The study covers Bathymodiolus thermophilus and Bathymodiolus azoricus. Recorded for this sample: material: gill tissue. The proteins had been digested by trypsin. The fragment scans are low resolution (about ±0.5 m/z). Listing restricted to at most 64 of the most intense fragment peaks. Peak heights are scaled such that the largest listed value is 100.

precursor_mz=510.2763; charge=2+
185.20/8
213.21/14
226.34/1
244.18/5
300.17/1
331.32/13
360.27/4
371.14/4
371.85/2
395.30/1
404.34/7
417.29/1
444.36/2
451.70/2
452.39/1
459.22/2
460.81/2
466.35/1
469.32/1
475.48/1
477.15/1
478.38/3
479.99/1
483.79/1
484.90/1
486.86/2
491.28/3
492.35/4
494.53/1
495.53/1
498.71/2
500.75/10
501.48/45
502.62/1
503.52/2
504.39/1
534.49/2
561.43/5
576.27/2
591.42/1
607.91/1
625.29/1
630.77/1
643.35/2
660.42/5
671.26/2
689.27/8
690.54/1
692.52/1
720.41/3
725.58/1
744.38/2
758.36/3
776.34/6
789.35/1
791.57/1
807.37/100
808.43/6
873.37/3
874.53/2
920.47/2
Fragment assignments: 244.18 is y2 +PK | 331.32 is y3 +S | 720.41 is y6 +EM[Oxidation]I | 807.37 is y7 +S | 404.34 is y7(2+) | 460.81 is y8(2+) +I | 213.21 is b2 +VI | 576.27 is b5 +SEM[Oxidation] | 689.27 is b6 +I | 776.34 is b7 +S | 873.37 is b8 +P | 671.26 is b6-H2O | 758.36 is b7-H2O | 185.20 is a2 | 501.48 is prec-H2O(2+) | 808.43 is y7 13C | 874.53 is b8 13C
Peptide call: VISEM[Oxidation]ISPK 0.99
PTMs: oxidation on M5 | Mass error: +1.1 ppm | Bond coverage: 7 of 8 | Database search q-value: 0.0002 | Stretches of unproven order: E4-M5